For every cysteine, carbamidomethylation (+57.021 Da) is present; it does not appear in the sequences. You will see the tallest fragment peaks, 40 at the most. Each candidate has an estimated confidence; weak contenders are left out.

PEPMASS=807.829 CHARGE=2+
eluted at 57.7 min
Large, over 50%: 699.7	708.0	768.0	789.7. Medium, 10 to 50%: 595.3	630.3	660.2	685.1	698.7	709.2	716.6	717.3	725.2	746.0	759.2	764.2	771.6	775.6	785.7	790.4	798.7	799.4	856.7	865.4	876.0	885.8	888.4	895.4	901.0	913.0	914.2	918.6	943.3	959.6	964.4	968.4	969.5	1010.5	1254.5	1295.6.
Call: SICEDDWNSGERF
Estimated confidence: secure, 99%
Could also be: none found
Mods: only the fixed ones
Elemental formula: C67H95N19O26S
Monoisotopic mass: 1613.6416 Da
Explained intensity: 22%
From protein: Immunoglobulin heavy constant mu (IGHM, P01871)
Protein positions: 289-301
Protein's organism: Homo sapiens
Measured neutral mass: 1613.643 Da
Specificity: one end was not made by the enzyme
Order taken from the database: S1-I2, E4-D5, W7-N8, S9-F13
Assigned peaks:
  595.3 y5
  708.0 y11++
  798.7 prec-H2O++
  888.4 b7-H2O
  895.4 y7
  1010.5 y8
  1254.5 y10

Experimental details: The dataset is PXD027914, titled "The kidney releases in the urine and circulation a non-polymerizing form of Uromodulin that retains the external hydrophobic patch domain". Derived from Homo sapiens. Conditions of this sample: method: Orbitrap Fusion Lumos, chymotrypsin digest, CID. Enzymatic digestion was performed using chymotrypsin. Precursors were fragmented using CID. The fragment scans are low resolution (about ±0.5 m/z).